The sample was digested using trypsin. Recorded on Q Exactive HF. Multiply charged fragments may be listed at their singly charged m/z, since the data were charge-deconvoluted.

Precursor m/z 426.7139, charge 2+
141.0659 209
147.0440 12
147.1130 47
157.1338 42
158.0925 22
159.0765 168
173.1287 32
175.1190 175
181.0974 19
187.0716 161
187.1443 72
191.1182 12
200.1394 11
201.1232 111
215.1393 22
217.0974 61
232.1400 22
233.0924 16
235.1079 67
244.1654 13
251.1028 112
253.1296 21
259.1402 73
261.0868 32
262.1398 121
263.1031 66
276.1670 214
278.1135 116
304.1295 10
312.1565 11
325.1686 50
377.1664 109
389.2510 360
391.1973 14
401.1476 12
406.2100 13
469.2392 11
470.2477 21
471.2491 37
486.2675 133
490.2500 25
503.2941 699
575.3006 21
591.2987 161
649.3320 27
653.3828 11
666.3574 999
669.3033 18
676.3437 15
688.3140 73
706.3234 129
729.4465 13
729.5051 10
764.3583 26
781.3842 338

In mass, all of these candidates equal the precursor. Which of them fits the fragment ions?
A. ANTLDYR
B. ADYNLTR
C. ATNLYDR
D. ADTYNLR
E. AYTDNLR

B

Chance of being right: 99%
Marked peaks: 175.1190 y1; 276.1670 y2; 389.2510 y3; 503.2941 y4; 666.3574 y5; 781.3842 y6; 391.1973 y6++; 187.0716 b2; 158.0925 y1-NH3; 259.1402 y2-NH3; 486.2675 y4-NH3; 649.3320 y5-NH3; 325.1686 y5-NH3++; 764.3583 y6-NH3; 159.0765 a2; 187.1443 int LT-CO; 215.1393 int LT; 278.1135 int YN